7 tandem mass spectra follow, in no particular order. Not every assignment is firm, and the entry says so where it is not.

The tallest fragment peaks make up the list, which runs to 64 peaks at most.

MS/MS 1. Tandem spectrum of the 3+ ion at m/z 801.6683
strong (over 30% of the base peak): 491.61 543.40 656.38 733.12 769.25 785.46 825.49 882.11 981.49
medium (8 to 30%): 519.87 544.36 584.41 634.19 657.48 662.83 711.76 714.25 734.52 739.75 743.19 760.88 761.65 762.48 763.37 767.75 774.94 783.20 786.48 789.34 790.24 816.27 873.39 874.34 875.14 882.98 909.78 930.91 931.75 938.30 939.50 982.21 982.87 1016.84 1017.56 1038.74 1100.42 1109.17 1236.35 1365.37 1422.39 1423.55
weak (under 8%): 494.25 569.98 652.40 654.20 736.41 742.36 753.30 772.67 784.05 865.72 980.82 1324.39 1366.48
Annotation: 491.61 [y9++], 519.87 [y10++], 543.40 [y5+], 544.36 [y5+ 13C], 569.98 [b10-H3PO4++], 584.41 [y11++], 634.19 [b11-H3PO4++], 656.38 [y6+], 657.48 [y6+ 13C], 662.83 [b12-H3PO4++], 711.76 [b12++ or b13-H3PO4++], 714.25 [b6+], 769.25 [parent-H3PO4+++], 783.20 [b7-H3PO4+], 784.05 [b7-H3PO4+ 13C], 785.46 [y7+], 786.48 [y7+ 13C], 825.49 [b15-H3PO4++], 874.34 [b15++], 882.11 [b16-H3PO4++], 980.82 [y17++], 981.49 [y9+], 1038.74 [y10+], 1236.35 [b10+], 1324.39 [b12-H3PO4+], 1365.37 [b11+], 1366.48 [b11+ 13C], 1422.39 [b12+], 1423.55 [b12+ 13C]
Peptide: AGS[+79.9663]FRDS[+79.9663]PEEEGPVELPEAAR, 0.90
Modified residues: phosphorylation on S3 and phosphorylation on S7 | Chemical formula: C95H149N27O42P2 | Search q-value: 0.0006

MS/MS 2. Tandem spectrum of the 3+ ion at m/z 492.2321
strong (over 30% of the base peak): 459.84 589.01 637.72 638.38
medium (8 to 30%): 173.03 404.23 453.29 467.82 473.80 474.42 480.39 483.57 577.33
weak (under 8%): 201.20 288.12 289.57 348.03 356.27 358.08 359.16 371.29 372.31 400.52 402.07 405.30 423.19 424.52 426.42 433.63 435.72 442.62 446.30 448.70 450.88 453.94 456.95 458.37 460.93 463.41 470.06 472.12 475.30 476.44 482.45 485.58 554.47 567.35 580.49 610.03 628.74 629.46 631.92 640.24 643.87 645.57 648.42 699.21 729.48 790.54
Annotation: 173.03 [a2+], 453.29 [y8++], 459.84 [parent-H3PO4+++], 480.39 [y4+], 577.33 [y5+], 589.01 [y11-H3PO4++], 637.72 [y11++], 648.42 [y6+], 699.21 [b6+], 729.48 [b7-H3PO4+]
Peptide: SLS[+79.9663]DSEKAPYVAK, 0.80 / SLSDS[+79.9663]EKAPYVAK, 0.15

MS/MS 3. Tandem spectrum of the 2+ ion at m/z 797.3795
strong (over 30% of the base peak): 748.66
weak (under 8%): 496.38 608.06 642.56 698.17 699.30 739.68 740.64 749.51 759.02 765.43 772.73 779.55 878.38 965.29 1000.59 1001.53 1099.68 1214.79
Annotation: 496.38 [b5-H3PO4+], 608.06 [y10++], 642.56 [y11-H3PO4++], 748.66 [parent-H3PO4++], 1000.59 [y8+], 1001.53 [y8+ 13C]
Peptide: VLS[+79.9663]DVPKENIEDR, 0.90
Modified residues: phosphorylation on S3 | Chemical formula: C64H109N18O27P | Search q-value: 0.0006 | From protein: Calcium-dependent protein kinase 13 (CPK13, Q8W4I7) | Location: 41-53

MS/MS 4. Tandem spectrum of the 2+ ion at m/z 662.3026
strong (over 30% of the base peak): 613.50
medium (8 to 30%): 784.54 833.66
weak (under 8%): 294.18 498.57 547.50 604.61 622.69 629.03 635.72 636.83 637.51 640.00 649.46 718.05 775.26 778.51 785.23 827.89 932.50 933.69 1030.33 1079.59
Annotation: 294.18 [y2+], 547.50 [y8++], 613.50 [parent-H3PO4++], 932.50 [b8-H3PO4+], 933.69 [b8-H3PO4+ 13C], 1079.59 [b9-H3PO4+]
Peptide: TES[+79.9663]RSLFEFK, 0.50 / TESRS[+79.9663]LFEFK, 0.35 / anything else, 0.15

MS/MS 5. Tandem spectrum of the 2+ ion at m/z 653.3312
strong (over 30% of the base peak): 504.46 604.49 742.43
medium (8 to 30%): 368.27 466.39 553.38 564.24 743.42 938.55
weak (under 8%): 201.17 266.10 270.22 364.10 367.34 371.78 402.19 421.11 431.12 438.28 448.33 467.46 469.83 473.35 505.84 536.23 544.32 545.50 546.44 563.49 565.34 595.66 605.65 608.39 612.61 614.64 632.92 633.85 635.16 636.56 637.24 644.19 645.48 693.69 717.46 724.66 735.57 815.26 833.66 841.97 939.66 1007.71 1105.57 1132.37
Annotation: 201.17 [b2+], 270.22 [b3-H3PO4+], 368.27 [b3+], 371.78 [y7++], 402.19 [y3+], 421.11 [y8++], 466.39 [b5-H3PO4+], 467.46 [b5-H3PO4+ 13C], 473.35 [y4+], 504.46 [y10-H3PO4++], 536.23 [a5+], 544.32 [y5+], 545.50 [y5+ 13C], 553.38 [y10++], 564.24 [b5+], 565.34 [b5+ 13C], 604.49 [parent-H3PO4++], 735.57 [b8-H3PO4+], 742.43 [y7+], 743.42 [y7+ 13C], 938.55 [y9+], 939.66 [y9+ 13C], 1105.57 [y10+]
Peptide: SIS[+79.9663]PVPTAAQVR, 0.99
Modified residues: phosphorylation on S3 | Chemical formula: C53H93N16O20P | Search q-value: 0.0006

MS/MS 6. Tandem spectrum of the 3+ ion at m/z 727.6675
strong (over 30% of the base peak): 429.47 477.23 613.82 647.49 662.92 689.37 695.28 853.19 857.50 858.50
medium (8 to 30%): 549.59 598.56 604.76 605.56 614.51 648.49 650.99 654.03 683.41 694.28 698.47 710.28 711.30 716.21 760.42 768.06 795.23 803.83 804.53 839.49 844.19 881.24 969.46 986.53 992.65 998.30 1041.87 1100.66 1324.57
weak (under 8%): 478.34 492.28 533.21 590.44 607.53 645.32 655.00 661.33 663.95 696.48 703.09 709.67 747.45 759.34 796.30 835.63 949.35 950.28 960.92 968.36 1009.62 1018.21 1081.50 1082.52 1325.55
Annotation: 429.47 [y8++], 477.23 [y4+], 478.34 [y4+ 13C], 492.28 [b10-H3PO4++], 549.59 [b11-H3PO4++], 590.44 [y5+], 598.56 [b11++ or y11-H2O++], 607.53 [y11++], 613.82 [b12-H3PO4++], 647.49 [y6+], 648.49 [y6+ 13C], 650.99 [y12++], 662.92 [b12++], 695.28 [parent-H3PO4+++], 711.30 [b13++], 716.21 [b7-H2O+], 747.45 [b15-H3PO4++], 760.42 [y7+], 768.06 [b14++], 803.83 [b16-H3PO4++], 839.49 [y8-H2O+], 853.19 [b16++], 857.50 [y8+], 858.50 [y8+ 13C], 881.24 [b8+], 968.36 [b9+], 969.46 [y17++ or y9-NH3+], 986.53 [y9+], 992.65 [y19-H3PO4++], 998.30 [y18++], 1018.21 [b19++], 1041.87 [y19++], 1081.50 [b10+], 1100.66 [y10+], 1324.57 [b12+], 1325.55 [b12+ 13C]
Peptide: VSGS[+79.9663]EHGFSLNEPLGISENK, 0.75 / VS[+79.9663]GSEHGFSLNEPLGISENK, 0.20

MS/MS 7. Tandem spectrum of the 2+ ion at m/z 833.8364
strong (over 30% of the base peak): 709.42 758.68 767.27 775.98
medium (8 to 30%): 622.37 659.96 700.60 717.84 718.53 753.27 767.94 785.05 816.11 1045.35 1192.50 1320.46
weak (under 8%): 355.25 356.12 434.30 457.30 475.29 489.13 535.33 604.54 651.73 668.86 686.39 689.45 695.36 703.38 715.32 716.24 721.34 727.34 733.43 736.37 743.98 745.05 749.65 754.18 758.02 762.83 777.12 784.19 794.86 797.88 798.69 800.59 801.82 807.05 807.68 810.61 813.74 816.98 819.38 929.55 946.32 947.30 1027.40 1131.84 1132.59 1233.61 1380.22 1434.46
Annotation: 434.30 [b4+], 457.30 [y4-H2O+], 475.29 [y4+], 535.33 [b5+], 604.54 [b6-H3PO4+], 622.37 [y5+], 668.86 [b12-H3PO4++], 703.38 [y6-H2O+], 717.84 [b12++], 718.53 [b13-H3PO4++], 721.34 [y6+], 733.43 [b7-H3PO4+], 767.27 [b13++], 785.05 [parent-H3PO4++], 819.38 [y7-NH3+], 946.32 [b8+], 1027.40 [b9-H2O+], 1045.35 [b9+], 1132.59 [y9+], 1192.50 [b10+], 1233.61 [y10+], 1320.46 [b11+], 1434.46 [b12+]
Peptide: GTKFTS[+79.9663]EDVM[+15.9949]QNVD, 0.95
Modified residues: phosphorylation on S6 and oxidation on M10 | Chemical formula: C65H104N17O30PS | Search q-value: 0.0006 | From protein: Large ribosomal subunit protein uL24z (RPL26A, P51414) | Location: 133-146

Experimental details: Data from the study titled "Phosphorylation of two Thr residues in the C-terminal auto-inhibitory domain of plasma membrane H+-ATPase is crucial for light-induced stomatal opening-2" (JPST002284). Sample source (organism): Arabidopsis thaliana. Guard cell protoplasts, TCA precipitation, urea lysis, reduction/alkylation, Lys-C/trypsin digestion, HAMMOC titania phosphopeptide enrichment, nanoLC C18 (80 min gradient), LTQ-Orbitrap DDA. The peptides come from proteins digested with trypsin. Data were collected on LTQ Orbitrap. The fragment scans are low resolution (about ±0.5 m/z).